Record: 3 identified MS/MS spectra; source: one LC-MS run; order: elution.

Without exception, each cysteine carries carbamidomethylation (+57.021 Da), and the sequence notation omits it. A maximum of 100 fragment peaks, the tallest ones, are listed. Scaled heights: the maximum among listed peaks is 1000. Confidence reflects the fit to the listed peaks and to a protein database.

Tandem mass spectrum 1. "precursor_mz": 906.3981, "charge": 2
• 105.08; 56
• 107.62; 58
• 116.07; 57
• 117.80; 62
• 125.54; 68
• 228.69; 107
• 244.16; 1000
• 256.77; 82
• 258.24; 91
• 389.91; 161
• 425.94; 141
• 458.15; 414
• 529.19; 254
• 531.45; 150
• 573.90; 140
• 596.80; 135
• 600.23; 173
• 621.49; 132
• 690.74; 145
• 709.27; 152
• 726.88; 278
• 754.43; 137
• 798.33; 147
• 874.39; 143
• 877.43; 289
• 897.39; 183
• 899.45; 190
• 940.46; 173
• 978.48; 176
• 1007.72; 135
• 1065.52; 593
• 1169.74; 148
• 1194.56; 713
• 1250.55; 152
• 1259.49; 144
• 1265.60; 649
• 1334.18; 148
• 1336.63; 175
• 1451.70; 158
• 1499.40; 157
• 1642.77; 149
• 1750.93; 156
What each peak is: y2 at 244.16 | y7 at 877.43 | y8 at 978.48 | y9 at 1065.52 | y10 at 1194.56 | y11 at 1265.60 | y12 at 1336.63 | b5-H2O at 458.15 | b6-H2O at 529.19 | b7-H2O at 600.23 | precursor-H2O 2+ at 897.39
Possible identities:
  EGSSDAAESTNYNEIPK (confidence 90%)
Explained intensity: 53%

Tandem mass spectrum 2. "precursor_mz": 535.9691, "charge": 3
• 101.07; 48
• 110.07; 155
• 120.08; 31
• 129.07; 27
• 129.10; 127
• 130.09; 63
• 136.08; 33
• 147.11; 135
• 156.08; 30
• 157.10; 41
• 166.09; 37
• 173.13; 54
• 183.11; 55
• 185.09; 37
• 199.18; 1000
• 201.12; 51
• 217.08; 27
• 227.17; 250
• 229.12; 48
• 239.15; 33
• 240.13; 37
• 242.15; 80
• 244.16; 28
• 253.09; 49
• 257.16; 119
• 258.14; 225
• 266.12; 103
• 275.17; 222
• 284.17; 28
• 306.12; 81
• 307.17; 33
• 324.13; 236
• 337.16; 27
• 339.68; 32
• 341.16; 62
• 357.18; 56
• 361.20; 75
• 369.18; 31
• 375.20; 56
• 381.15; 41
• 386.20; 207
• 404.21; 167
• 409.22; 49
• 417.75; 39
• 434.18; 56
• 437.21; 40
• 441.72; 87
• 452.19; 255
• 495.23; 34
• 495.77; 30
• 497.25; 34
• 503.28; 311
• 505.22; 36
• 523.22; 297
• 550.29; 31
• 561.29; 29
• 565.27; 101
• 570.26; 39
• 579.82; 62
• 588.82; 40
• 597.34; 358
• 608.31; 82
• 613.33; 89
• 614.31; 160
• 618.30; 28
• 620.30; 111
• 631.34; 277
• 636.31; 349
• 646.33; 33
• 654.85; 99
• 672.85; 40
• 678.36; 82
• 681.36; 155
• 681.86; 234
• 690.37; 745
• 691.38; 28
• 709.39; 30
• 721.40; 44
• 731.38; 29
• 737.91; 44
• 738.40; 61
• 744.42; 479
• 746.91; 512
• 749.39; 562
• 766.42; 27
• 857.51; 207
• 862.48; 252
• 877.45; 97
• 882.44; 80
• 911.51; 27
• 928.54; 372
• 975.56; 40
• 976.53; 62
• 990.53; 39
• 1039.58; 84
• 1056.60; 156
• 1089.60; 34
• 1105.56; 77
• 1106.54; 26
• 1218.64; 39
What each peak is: y1 at 147.11 | y2 at 275.17 | y3 at 404.21 | y4 at 503.28 | y5 at 631.34 | y6 at 744.42 | y7 at 857.51 | y8 at 928.54 | y9 at 1056.60 | y10 2+ at 597.34 | y11 2+ at 654.85 | y12 2+ at 690.37 | y13 2+ at 746.91 | b2 at 227.17 | b5 at 550.29 | b6 at 678.36 | b6 2+ at 339.68 | b7 at 749.39 | b7 2+ at 375.20 | b8 at 862.48 | b9 at 975.56 | y1-H2O at 129.10 | y1-NH3 at 130.09 | y2-H2O at 257.16 | y2-NH3 at 258.14 | y3-H2O at 386.20 | y5-H2O at 613.33 | y5-NH3 at 614.31 | y5-H2O 2+ at 307.17 | y8-NH3 at 911.51 | y9-NH3 at 1039.58 | y10-NH3 2+ at 588.82 | y11-NH3 2+ at 646.33 | y12-H2O 2+ at 681.36 | y12-NH3 2+ at 681.86 | y13-H2O 2+ at 737.91 | y13-NH3 2+ at 738.40 | b7-H2O at 731.38 | a2 at 199.18 | a7 at 721.40 | internal VE-CO at 201.12 | internal VE at 229.12 | internal LQ at 242.15 | internal DH at 253.09 | internal HQ at 266.12 | internal ADH at 324.13 | internal HQA at 337.16 | internal QVE at 357.18 | internal DHQ at 381.15 | internal IADH at 437.21 | internal ADHQ at 452.19 | immonium Q at 101.07 | immonium H at 110.07
Possible identities:
  IIADHQAILQVEQK (confidence 99%)
Explained intensity: 77%

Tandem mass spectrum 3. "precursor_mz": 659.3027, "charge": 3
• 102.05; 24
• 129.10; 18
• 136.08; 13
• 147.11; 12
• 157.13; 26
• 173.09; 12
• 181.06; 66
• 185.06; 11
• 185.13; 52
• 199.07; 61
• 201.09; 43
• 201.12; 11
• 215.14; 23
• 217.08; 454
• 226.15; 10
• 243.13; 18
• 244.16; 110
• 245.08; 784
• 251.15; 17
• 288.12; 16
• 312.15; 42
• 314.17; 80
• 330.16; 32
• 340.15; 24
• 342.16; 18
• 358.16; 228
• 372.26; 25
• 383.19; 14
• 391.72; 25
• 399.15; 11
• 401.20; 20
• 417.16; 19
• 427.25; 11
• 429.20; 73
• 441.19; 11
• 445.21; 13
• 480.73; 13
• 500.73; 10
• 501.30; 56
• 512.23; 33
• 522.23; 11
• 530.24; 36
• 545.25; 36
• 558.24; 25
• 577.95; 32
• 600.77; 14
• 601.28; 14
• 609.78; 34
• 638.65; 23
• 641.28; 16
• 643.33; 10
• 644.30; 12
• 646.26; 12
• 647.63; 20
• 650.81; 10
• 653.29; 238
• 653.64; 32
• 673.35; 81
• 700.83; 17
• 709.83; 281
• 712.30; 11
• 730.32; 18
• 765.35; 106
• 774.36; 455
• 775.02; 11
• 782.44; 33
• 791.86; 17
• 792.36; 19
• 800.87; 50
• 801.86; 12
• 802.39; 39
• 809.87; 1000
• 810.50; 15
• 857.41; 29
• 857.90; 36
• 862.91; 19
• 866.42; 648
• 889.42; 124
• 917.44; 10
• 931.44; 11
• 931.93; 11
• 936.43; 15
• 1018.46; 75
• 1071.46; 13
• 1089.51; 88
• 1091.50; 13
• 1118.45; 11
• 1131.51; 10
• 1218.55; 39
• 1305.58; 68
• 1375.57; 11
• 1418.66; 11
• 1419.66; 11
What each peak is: y1 at 147.11 | y2 at 244.16 | y3 at 372.26 | y4 at 501.30 | y6 at 673.35 | y7 at 802.39 | y8 at 889.42 | y8 2+ at 445.21 | y9 at 1018.46 | y10 at 1089.51 | y10 2+ at 545.25 | y11 at 1218.55 | y11 2+ at 609.78 | y12 at 1305.58 | y12 2+ at 653.29 | y13 at 1418.66 | y13 2+ at 709.83 | y14 2+ at 774.36 | y15 2+ at 809.87 | y16 2+ at 866.42 | y16 3+ at 577.95 | b2 at 245.08 | b3 at 358.16 | b4 at 429.20 | b5 at 558.24 | y1-H2O at 129.10 | y2-H2O at 226.15 | y9-H2O 2+ at 500.73 | y11-H2O 2+ at 600.77 | y13-H2O 2+ at 700.83 | y14-H2O 2+ at 765.35 | y15-H2O 2+ at 800.87 | y16-H2O 2+ at 857.41 | y16-NH3 2+ at 857.90 | b3-H2O at 340.15 | a2 at 217.08 | a3 at 330.16 | a4 at 401.20 | a5 at 530.24 | internal LA-CO at 157.13 | internal AE-CO at 173.09 | internal LA at 185.13 | internal AE at 201.09 | internal LS at 201.12 | internal EL-CO at 215.14 | internal EL at 243.13 | internal SEA at 288.12 | internal ELA at 314.17 | internal SEAE at 417.16 | internal LAEL at 427.25 | immonium E at 102.05 | y13 iso1 at 1419.66
Possible identities:
  DELAELSEAESEGDEKPK (confidence 99%)
Explained intensity: 88%

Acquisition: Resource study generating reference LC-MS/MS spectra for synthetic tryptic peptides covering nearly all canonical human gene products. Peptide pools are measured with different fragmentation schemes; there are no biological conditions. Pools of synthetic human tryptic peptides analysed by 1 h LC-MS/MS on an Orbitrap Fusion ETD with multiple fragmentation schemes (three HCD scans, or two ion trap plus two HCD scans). Fragment ions were generated by HCD. These are synthetic peptides, not a digest.